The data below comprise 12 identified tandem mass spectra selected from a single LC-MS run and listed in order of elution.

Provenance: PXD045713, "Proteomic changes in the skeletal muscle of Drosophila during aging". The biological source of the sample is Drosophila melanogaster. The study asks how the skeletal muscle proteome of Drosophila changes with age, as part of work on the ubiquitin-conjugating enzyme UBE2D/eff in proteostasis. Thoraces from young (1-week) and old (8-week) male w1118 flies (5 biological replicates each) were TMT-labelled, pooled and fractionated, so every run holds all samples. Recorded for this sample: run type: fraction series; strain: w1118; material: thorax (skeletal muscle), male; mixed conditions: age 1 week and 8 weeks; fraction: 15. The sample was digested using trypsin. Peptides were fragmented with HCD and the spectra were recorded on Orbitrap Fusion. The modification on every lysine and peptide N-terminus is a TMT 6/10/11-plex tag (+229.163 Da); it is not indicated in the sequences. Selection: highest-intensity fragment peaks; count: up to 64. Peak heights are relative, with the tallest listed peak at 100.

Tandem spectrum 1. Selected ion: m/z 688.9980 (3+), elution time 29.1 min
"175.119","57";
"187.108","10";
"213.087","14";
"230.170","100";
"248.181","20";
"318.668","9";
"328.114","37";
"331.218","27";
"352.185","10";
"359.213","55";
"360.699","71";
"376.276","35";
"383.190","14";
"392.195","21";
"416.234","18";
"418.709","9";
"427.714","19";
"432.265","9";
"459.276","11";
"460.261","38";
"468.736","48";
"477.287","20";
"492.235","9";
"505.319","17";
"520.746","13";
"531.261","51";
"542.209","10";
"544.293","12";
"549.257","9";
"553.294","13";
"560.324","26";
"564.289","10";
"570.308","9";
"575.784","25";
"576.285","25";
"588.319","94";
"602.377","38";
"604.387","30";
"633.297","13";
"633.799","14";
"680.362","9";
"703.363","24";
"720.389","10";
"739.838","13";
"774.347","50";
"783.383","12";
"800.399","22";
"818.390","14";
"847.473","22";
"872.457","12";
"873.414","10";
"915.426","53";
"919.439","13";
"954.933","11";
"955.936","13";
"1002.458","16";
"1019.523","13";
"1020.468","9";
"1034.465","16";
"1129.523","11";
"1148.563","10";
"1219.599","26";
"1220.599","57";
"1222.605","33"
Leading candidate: ETQPDDVDTDNQFRR
Reliability: almost certain, 99%
Modifications: only the fixed ones
Theoretical neutral mass: 2063.9711 Da
Bond coverage: 9 of 14
Order taken from the database: P4-D5, V7-D8, T9-D10, N11-F13
Peak assignments: y1 = 175.119, internal-PD = 213.087, intact tag = 230.170, internal-PDD = 328.114, y2 = 331.218, y5-17^2 = 352.185, b1 = 359.213, y5^2 = 360.699, a2 = 432.265, b2 = 460.261, y7^2 = 468.736, internal-PDDVD = 542.209, a3 = 560.324, b3-18 = 570.308, y9^2 = 575.784, y9^2 iso1 = 576.285, b3 = 588.319, y10^2 = 633.297, y10^2 iso1 = 633.799, y5-17 = 703.363, y5 = 720.389, b5 = 800.399, y6-17 = 818.390, b6 = 915.426, y7-17 = 919.439, y8-17 = 1034.465, b8 = 1129.523

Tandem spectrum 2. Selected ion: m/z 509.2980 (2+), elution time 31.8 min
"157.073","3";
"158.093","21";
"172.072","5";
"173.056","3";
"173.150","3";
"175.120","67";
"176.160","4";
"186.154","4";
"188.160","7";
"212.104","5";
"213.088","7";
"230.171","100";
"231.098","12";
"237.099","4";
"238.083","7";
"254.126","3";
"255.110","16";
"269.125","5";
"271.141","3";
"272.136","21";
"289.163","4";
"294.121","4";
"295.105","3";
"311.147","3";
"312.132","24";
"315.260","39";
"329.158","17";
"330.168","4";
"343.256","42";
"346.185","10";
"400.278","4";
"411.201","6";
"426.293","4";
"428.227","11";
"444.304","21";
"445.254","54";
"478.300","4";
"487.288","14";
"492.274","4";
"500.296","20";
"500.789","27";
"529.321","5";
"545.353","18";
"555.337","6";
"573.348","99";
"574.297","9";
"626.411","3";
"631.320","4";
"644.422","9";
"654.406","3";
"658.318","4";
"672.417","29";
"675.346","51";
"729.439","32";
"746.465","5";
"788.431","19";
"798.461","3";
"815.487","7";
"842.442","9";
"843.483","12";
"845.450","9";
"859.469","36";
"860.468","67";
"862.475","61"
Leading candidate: ITEVGNR
Reliability: almost certain, 99%
Modifications: only the fixed ones
Theoretical neutral mass: 1016.5817 Da
Bond coverage: 6 of 6
Order taken from the database: none
Peak assignments: y1-17 = 158.093, internal-GN = 172.072, y1 = 175.120, internal-TE-18 = 213.088, intact tag = 230.171, internal-TE = 231.098, internal-VGN = 271.141, y2-17 = 272.136, y2 = 289.163, a1 = 315.260, y3-17 = 329.158, internal-TEV = 330.168, b1 = 343.256, y3 = 346.185, b2-18 = 426.293, y4-17 = 428.227, b2 = 444.304, y4 = 445.254, prec-18^2 = 500.296, prec-17^2 = 500.789, a3 = 545.353, b3-18 = 555.337, b3 = 573.348, y5 = 574.297, a4 = 644.422, b4-18 = 654.406, y6-17 = 658.318, b4 = 672.417, y6 = 675.346, b5 = 729.439, a6 = 815.487, b6 = 843.483

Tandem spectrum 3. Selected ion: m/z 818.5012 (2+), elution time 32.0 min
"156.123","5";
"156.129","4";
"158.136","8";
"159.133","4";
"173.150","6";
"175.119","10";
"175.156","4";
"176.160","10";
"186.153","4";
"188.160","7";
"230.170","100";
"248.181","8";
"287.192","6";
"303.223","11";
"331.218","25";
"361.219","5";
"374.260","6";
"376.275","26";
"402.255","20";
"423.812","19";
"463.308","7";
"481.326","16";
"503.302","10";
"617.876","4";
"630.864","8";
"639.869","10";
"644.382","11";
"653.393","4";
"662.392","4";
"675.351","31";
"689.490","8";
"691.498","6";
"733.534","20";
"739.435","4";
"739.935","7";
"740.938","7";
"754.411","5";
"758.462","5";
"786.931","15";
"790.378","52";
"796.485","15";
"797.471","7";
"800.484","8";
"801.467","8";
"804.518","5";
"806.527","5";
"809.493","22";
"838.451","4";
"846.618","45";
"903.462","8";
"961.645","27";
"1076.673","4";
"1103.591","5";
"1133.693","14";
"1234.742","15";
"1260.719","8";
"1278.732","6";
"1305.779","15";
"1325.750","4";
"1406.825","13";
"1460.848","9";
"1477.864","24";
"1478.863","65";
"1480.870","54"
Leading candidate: TATGDDIKK
Reliability: almost certain, 99%
Modifications: only the fixed ones
Theoretical neutral mass: 1634.9812 Da
Bond coverage: 8 of 8
Order taken from the database: none
Peak assignments: intact tag = 230.170, a1 = 303.223, b1 = 331.218, a2 = 374.260, y1 = 376.275, b2 = 402.255, y4^2 = 481.326, b3 = 503.302, y7^2 = 617.876, b8^2 = 630.864, y8-18^2 = 644.382, y8^2 = 653.393, b5 = 675.351, y2 = 733.534, b6 = 790.378, prec-18^2 = 809.493, y3 = 846.618, b7 = 903.462, y4 = 961.645, y5 = 1076.673, y6 = 1133.693, y7 = 1234.742, b8 = 1260.719, y8 = 1305.779

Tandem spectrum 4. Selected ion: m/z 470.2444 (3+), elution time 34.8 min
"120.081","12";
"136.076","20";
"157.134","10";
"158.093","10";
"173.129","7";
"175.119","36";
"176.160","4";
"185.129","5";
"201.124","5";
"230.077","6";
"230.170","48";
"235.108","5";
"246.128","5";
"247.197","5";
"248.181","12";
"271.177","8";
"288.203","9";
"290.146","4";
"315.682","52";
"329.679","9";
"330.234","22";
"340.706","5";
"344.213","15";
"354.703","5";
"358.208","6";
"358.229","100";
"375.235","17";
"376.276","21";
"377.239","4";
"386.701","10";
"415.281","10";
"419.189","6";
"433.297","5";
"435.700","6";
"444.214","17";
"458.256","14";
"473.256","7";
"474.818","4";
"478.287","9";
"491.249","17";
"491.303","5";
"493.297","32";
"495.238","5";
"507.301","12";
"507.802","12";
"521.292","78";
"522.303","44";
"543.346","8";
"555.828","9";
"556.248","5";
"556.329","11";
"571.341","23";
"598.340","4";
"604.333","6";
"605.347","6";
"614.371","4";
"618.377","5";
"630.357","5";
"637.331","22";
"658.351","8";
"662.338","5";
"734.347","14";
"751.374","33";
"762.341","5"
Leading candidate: QYHNDFSLR
Reliability: almost certain, 99%
Modifications: only the fixed ones
Theoretical neutral mass: 1407.7098 Da
Bond coverage: 8 of 8
Order taken from the database: none
Peak assignments: imm F = 120.081, imm Y = 136.076, y1-17 = 158.093, internal-SL-28 = 173.129, y1 = 175.119, internal-SL = 201.124, internal-ND = 230.077, intact tag = 230.170, internal-FS = 235.108, y2-17 = 271.177, y2 = 288.203, b3^2 = 329.679, a1 = 330.234, y3-17 = 358.208, b1 = 358.229, y3 = 375.235, b4^2 = 386.701, b5-17^2 = 435.700, b5^2 = 444.214, a2 = 493.297, b2 = 521.292, y4 = 522.303, a3 = 630.357, y5 = 637.331, b3 = 658.351, y6-17 = 734.347, y6 = 751.374

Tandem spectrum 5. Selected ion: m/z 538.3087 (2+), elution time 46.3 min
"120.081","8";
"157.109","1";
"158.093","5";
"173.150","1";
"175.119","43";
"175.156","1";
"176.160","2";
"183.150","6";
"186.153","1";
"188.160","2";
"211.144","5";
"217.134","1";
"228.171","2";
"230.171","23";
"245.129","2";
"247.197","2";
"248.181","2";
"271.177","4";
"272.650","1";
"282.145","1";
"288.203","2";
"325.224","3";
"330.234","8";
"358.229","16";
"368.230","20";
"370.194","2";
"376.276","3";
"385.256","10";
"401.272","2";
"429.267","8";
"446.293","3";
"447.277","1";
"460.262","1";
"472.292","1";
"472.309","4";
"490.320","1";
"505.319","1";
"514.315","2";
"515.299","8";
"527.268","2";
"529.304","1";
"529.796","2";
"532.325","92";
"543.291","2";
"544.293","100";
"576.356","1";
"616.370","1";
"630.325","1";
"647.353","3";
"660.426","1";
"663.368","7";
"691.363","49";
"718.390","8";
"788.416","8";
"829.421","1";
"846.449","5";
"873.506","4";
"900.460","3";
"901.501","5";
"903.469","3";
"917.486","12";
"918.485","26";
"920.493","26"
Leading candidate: QADFPLR
Reliability: almost certain, 99%
Modifications: only the fixed ones
Theoretical neutral mass: 1074.6025 Da
Bond coverage: 6 of 6
Order taken from the database: none
Peak assignments: imm F = 120.081, y1-18 = 157.109, y1-17 = 158.093, y1 = 175.119, internal-PL-28 = 183.150, internal-PL = 211.144, internal-FP-28 = 217.134, intact tag = 230.171, internal-FP = 245.129, y2-17 = 271.177, y2 = 288.203, a1 = 330.234, b1 = 358.229, y3-17 = 368.230, y3 = 385.256, a2 = 401.272, b2 = 429.267, y4-18 = 514.315, y4-17 = 515.299, b3-17 = 527.268, prec-18^2 = 529.304, prec-17^2 = 529.796, y4 = 532.325, b3 = 544.293, y5-17 = 630.325, y5 = 647.353, a4 = 663.368, b4 = 691.363, y6 = 718.390, b5 = 788.416, a6 = 873.506, b6 = 901.501

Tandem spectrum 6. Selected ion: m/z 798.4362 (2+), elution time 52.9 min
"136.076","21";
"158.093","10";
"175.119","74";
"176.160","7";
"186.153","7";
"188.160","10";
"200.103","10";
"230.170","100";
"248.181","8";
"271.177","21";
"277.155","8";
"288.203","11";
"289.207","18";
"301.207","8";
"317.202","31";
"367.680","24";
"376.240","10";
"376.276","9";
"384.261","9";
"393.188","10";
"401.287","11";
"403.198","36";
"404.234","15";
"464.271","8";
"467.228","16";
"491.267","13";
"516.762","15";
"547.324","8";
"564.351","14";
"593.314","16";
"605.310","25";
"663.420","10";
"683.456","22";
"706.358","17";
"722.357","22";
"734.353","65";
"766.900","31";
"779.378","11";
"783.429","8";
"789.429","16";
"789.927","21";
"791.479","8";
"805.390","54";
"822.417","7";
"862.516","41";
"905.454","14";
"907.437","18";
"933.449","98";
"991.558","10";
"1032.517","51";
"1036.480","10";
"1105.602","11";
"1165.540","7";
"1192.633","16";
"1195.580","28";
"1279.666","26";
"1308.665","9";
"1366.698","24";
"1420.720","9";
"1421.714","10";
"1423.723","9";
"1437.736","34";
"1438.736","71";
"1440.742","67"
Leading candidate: SSSNEAQVYLLR
Reliability: almost certain, 99%
Modifications: only the fixed ones
Theoretical neutral mass: 1594.8518 Da
Bond coverage: 11 of 11
Order taken from the database: none
Peak assignments: imm Y = 136.076, y1-17 = 158.093, y1 = 175.119, internal-AQ = 200.103, intact tag = 230.170, y2-17 = 271.177, internal-YL = 277.155, y2 = 288.203, a1 = 289.207, b1 = 317.202, a2 = 376.240, y3-17 = 384.261, y3 = 401.287, b2 = 404.234, b3 = 491.267, y4-17 = 547.324, y4 = 564.351, b4 = 605.310, y5 = 663.420, a5 = 706.358, b5 = 734.353, prec-18^2 = 789.429, prec-17^2 = 789.927, y6 = 791.479, b6 = 805.390, y7 = 862.516, a7 = 905.454, b7 = 933.449, y8 = 991.558, b8 = 1032.517, y9 = 1105.602, y10 = 1192.633, b9 = 1195.580, y11 = 1279.666, b10 = 1308.665

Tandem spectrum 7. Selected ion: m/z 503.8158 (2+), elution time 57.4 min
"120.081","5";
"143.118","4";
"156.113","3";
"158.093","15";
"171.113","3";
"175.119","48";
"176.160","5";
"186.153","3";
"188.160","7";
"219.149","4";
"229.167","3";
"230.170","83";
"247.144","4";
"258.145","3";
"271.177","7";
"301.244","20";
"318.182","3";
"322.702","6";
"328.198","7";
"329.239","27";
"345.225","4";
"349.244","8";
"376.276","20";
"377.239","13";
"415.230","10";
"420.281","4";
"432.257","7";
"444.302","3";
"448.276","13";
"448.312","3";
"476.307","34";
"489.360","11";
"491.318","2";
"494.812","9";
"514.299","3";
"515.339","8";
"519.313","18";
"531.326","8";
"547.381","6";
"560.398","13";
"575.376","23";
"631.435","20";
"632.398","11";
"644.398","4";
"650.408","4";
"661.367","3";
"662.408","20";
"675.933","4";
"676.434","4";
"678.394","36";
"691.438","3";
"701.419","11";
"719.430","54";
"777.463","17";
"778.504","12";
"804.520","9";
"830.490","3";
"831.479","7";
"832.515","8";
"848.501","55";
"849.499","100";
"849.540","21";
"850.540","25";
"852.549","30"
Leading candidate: VFVSGLR
Reliability: almost certain, 99%
Modifications: only the fixed ones
Theoretical neutral mass: 1005.6174 Da
Bond coverage: 6 of 6
Order taken from the database: none
Peak assignments: imm F = 120.081, y1-17 = 158.093, y1 = 175.119, intact tag = 230.170, internal-SGL = 258.145, y2-17 = 271.177, a1 = 301.244, y3-17 = 328.198, b1 = 329.239, y3 = 345.225, y4-17 = 415.230, y4 = 432.257, a2 = 448.312, b2 = 476.307, prec-18^2 = 494.812, y5-17 = 514.299, y5 = 531.326, a3 = 547.381, b3 = 575.376, b4-18 = 644.398, y6-17 = 661.367, b4 = 662.408, y6 = 678.394, a5 = 691.438, b5-18 = 701.419, b5 = 719.430, a6 = 804.520, b6 = 832.515

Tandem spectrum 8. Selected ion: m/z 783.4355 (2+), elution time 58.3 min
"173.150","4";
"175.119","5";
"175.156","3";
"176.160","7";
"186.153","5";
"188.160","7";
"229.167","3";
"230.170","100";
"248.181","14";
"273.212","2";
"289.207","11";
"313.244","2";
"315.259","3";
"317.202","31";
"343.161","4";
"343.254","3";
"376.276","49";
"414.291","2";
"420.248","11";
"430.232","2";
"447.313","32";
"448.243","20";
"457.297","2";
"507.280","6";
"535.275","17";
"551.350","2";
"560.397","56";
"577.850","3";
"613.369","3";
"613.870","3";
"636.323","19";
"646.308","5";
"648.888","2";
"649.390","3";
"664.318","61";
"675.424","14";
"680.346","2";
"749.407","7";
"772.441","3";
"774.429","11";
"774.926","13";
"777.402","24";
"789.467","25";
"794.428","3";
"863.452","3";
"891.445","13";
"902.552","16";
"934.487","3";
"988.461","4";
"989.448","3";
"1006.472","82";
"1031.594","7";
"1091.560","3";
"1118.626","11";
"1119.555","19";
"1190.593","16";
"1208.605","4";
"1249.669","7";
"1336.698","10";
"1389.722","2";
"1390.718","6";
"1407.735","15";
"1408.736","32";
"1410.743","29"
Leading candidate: SMSEINDLAK
Reliability: almost certain, 99%
Modifications: only the fixed ones
Theoretical neutral mass: 1564.8536 Da
Bond coverage: 9 of 9
Order taken from the database: none
Peak assignments: intact tag = 230.170, a1 = 289.207, b1 = 317.202, internal-IND = 343.161, y1 = 376.276, a2 = 420.248, b2-18 = 430.232, y2 = 447.313, b2 = 448.243, a3 = 507.280, b3 = 535.275, y3 = 560.397, a4 = 636.323, b4-18 = 646.308, b4 = 664.318, y4 = 675.424, a5 = 749.407, y5-17 = 772.441, prec-18^2 = 774.429, prec-17^2 = 774.926, b5 = 777.402, y5 = 789.467, a6 = 863.452, b6 = 891.445, y6 = 902.552, b7-18 = 988.461, b7-17 = 989.448, b7 = 1006.472, y7 = 1031.594, a8 = 1091.560, y8 = 1118.626, b8 = 1119.555, b9 = 1190.593, y9 = 1249.669

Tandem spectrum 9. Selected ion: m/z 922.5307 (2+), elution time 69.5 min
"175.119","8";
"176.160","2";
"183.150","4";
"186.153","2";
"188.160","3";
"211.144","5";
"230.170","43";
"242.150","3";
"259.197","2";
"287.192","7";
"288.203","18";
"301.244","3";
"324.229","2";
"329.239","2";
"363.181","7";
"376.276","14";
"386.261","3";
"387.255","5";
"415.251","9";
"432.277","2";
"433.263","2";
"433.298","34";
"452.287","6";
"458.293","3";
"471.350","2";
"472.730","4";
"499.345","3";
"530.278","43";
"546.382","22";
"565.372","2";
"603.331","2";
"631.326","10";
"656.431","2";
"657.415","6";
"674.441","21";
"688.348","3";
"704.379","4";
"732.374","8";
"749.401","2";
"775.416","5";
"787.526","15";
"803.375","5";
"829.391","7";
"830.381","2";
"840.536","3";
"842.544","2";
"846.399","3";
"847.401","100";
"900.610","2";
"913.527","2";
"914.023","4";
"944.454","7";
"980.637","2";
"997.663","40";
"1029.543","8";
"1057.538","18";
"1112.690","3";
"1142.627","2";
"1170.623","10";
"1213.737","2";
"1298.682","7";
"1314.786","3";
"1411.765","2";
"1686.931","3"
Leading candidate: GQDTTDPIIQIGK
Reliability: almost certain, 99%
Modifications: only the fixed ones
Theoretical neutral mass: 1843.0457 Da
Bond coverage: 12 of 12
Order taken from the database: none
Peak assignments: internal-PI-28 = 183.150, internal-PI = 211.144, intact tag = 230.170, internal-IQ = 242.150, a1 = 259.197, b1 = 287.192, internal-PII = 324.229, y1 = 376.276, a2 = 387.255, b2 = 415.251, y2 = 433.298, internal-PIIQ = 452.287, b3 = 530.278, y3 = 546.382, internal-PIIQI = 565.372, a4 = 603.331, b4 = 631.326, y4-18 = 656.431, y4-17 = 657.415, y4 = 674.441, a5 = 704.379, b5 = 732.374, y5 = 787.526, b6-18 = 829.391, b6-17 = 830.381, b6 = 847.401, y6 = 900.610, prec-18^2 = 913.527, prec-17^2 = 914.023, b7 = 944.454, y7-17 = 980.637, y7 = 997.663, a8 = 1029.543, b8 = 1057.538, y8 = 1112.690, a9 = 1142.627, b9 = 1170.623, y9 = 1213.737, b10 = 1298.682, y10 = 1314.786, b11 = 1411.765

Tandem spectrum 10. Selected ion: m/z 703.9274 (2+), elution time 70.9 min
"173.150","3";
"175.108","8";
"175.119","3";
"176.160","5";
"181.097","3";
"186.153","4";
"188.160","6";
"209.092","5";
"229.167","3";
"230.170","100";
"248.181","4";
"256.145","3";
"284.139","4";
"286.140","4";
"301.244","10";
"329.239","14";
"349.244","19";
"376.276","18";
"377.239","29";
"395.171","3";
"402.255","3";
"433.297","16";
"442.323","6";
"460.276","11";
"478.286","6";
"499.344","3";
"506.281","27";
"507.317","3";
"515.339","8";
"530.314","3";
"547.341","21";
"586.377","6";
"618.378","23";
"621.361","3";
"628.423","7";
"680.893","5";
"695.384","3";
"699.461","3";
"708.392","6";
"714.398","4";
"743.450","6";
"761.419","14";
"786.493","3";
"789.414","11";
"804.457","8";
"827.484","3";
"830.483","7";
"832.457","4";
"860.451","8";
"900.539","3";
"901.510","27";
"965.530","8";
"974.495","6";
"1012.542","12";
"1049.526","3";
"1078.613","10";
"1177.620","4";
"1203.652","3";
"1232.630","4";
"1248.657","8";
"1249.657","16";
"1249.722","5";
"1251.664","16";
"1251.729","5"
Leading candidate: VLGSLSNMK
Reliability: almost certain, 99%
Modifications: only the fixed ones
Theoretical neutral mass: 1405.8369 Da
Bond coverage: 8 of 8
Order taken from the database: none
Peak assignments: intact tag = 230.170, a1 = 301.244, b1 = 329.239, y1 = 376.276, b2 = 442.323, b3 = 499.344, y2 = 507.317, b4 = 586.377, y3 = 621.361, b5 = 699.461, y4 = 708.392, b6 = 786.493, b7 = 900.539, y7 = 965.530, y8 = 1078.613

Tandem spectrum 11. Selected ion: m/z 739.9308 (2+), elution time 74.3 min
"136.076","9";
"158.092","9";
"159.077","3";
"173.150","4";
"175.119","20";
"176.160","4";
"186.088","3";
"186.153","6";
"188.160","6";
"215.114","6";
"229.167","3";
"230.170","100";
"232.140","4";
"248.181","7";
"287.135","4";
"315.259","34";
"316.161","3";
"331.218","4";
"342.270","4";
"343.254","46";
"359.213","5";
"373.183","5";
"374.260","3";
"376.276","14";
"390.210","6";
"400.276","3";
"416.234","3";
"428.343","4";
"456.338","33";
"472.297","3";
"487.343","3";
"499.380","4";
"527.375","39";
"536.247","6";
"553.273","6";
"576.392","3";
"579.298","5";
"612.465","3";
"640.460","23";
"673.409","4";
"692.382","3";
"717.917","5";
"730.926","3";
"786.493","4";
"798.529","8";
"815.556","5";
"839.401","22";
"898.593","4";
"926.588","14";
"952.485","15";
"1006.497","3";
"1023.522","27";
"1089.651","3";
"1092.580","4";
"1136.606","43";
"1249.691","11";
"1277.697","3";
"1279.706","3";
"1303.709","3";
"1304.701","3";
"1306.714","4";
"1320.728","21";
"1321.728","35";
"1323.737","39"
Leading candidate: ILALTGQYGTGR
Reliability: almost certain, 99%
Modifications: only the fixed ones
Theoretical neutral mass: 1477.8456 Da
Bond coverage: 9 of 11
Order taken from the database: T5-G6, G9-T10
Peak assignments: imm Y = 136.076, y1-17 = 158.092, internal-TG = 159.077, y1 = 175.119, internal-GQ = 186.088, y2-17 = 215.114, intact tag = 230.170, y2 = 232.140, internal-TGQ = 287.135, a1 = 315.259, y3-17 = 316.161, b1 = 343.254, y4-17 = 373.183, y4 = 390.210, a2 = 428.343, b2 = 456.338, a3 = 499.380, b3 = 527.375, y5-17 = 536.247, y5 = 553.273, a4 = 612.465, b4 = 640.460, prec-18^2 = 730.926, b6 = 798.529, y8 = 839.401, a7 = 898.593, b7 = 926.588, y9 = 952.485, y10-17 = 1006.497, y10 = 1023.522, b8 = 1089.651, y11 = 1136.606

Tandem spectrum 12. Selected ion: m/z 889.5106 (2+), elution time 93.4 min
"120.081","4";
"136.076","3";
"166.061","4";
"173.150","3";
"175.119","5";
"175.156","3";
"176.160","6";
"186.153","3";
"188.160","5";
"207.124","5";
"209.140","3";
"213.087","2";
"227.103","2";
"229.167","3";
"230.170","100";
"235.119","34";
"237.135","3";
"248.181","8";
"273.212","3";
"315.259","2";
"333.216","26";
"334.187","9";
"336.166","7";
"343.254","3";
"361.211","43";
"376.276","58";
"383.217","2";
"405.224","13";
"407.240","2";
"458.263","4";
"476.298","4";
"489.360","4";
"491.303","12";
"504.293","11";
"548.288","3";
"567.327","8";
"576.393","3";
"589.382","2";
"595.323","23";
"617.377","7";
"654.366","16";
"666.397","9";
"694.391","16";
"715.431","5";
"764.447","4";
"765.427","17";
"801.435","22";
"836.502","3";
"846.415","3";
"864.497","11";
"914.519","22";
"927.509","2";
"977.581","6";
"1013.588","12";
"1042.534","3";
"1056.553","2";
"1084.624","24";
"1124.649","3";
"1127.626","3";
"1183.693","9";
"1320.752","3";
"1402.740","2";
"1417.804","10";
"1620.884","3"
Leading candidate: MPHVAVLFYDK
Reliability: almost certain, 99%
Modifications: only the fixed ones
Theoretical neutral mass: 1777.0002 Da
Bond coverage: 10 of 10
Order taken from the database: none
Peak assignments: imm F = 120.081, imm Y = 136.076, internal-PH-28 = 207.124, internal-HV-28 = 209.140, intact tag = 230.170, internal-PH = 235.119, internal-HV = 237.135, a1 = 333.216, internal-PHV = 334.187, b1 = 361.211, y1 = 376.276, b5^2 = 383.217, internal-PHVA = 405.224, internal-HVAV = 407.240, b2 = 458.263, y2 = 491.303, internal-PHVAV = 504.293, a3 = 567.327, b3 = 595.323, internal-PHVAVL = 617.377, y3 = 654.366, a4 = 666.397, b4 = 694.391, b5 = 765.427, y4 = 801.435, a6 = 836.502, b6 = 864.497, y5 = 914.519, b7 = 977.581, y6 = 1013.588, y7 = 1084.624, b8 = 1124.649, y8 = 1183.693, y9 = 1320.752, b10 = 1402.740, y10 = 1417.804